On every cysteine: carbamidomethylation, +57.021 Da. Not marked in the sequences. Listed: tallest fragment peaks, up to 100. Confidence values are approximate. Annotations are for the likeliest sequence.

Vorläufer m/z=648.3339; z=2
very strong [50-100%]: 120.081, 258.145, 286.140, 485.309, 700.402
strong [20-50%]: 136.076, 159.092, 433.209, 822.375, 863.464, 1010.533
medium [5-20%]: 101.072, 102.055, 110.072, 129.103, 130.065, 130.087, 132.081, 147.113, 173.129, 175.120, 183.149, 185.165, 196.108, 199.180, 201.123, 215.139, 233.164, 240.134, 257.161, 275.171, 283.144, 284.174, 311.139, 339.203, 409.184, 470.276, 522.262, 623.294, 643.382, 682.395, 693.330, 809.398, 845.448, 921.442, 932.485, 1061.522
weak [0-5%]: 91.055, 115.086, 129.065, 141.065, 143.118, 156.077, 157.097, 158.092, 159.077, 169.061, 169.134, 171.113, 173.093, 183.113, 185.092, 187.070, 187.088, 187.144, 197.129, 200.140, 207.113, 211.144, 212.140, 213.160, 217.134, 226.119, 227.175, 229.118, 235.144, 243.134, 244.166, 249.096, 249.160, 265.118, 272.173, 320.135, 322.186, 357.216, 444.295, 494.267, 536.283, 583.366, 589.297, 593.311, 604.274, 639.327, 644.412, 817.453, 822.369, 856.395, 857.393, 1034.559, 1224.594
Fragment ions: y1 +K at 147.113; y2 +Q at 275.171; y4 +PI at 485.309; y6 +GT at 643.382; y7 +G at 700.402; y8 +Y at 863.464; y9 +F at 1010.533; b2 +(+27.99)-TG at 187.070; b3 +V at 286.140; b4 +F at 433.209; y1-H2O at 129.103; y1-NH3 at 130.087; y2-H2O at 257.161; y7-H2O at 682.395; y8-H2O at 845.448; b2-H2O at 169.061; a1 at 102.055; a2 at 159.077; a3 at 258.145; parent-H2O++ at 639.327; int(GV) at 157.097; int(PI-CO) at 183.149; int(PI) at 211.144; int(FY-CO) at 283.144; int(FY) at 311.139; int(PIQ) at 339.203; imm(Q) at 101.072; imm(F) at 120.081; imm(Y) at 136.076
Ranked matches:
1. (+27.99)-TGVFYGGTPIQK: 85%
Elemental formula: C60H90N14O18
Calculated monoisotopic mass: 1294.6558 Da
Matched intensity: 60%
Backbone bonds with an ion: 8 of 11
Source protein: ATP-dependent RNA helicase SUB2 (SMACR_05233, A0A8S8ZT97)
Protein's organism: Sordaria macrospora
Measured neutral mass: 1294.653 Da
Residues the ladder does not order: T1-G2, G7-T8, P9-I10

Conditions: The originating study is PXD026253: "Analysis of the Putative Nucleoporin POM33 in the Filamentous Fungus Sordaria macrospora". The sample originates from Sordaria macrospora. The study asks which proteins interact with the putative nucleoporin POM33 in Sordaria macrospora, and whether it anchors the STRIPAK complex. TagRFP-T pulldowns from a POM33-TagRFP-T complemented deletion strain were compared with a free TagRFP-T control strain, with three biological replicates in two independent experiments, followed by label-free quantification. Mycelium grown 3 d in liquid BMM; anti-TagRFP-T immunoprecipitation on Protein G Dynabeads; SDS-PAGE, lanes cut into 4 pieces, tryptic in-gel digestion, C18 StageTips; nanoLC C18 94 min gradient, Q Exactive HF, top10 HCD DDA; MaxQuant LFQ. Recorded for this sample: material: mycelium; medium: biomalt maize medium (BMM), liquid; time: 3 days growth; extract: anti-TagRFP-T pulldown, in-gel tryptic digest. Enzymatic digestion was performed using trypsin. These spectra were measured on Q Exactive HF. Note that fragments of known charge are reported as if singly charged.